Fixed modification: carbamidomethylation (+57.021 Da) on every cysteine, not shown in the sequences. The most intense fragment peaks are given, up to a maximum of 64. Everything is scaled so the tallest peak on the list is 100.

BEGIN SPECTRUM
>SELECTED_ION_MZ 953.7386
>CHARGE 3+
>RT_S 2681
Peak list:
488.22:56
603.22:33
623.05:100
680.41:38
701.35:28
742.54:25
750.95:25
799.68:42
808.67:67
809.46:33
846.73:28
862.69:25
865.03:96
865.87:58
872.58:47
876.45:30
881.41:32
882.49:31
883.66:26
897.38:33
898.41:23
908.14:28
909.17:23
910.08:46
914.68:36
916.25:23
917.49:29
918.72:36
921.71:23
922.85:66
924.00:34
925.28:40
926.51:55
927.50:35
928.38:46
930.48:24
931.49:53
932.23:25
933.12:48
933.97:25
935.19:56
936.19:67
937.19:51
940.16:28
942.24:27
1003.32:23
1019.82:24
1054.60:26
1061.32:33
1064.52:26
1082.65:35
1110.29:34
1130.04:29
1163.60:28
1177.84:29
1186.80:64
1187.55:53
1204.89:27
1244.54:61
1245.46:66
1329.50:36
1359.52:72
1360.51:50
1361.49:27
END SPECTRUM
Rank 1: QSCLHPFTEDDAVDPNDSDIDPESR (prob. 0.90)
Chemical formula: C117H175N33O49S; Calculated monoisotopic mass: 2858.1937 Da; Precursor mass error: +0.1 ppm; Intensity explained: 19%; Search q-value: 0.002; From protein: Phospholipid-transporting ATPase ABCA1 (Abca1, P41233); Precursor neutral mass: 2858.194 Da
Identified fragments:
* 488.22 = y4+
* 603.22 = y5+
* 680.41 = y12++
* 701.35 = b12++
* 750.95 = b13++
* 808.67 = b14++
* 1186.80 = b21++
* 1244.54 = y11+
* 1359.52 = y12+
* 1360.51 = y12+ iso1

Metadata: organism=Mus musculus. Sample details: material: pulmonary artery smooth muscle cells; genotype: BMPR2 mutant, PERK conditional knockout; treatment: hypoxia. Protease for the digest: trypsin. The measurements were made on Orbitrap Fusion ETD. The fragment scans are low resolution (about ±0.5 m/z).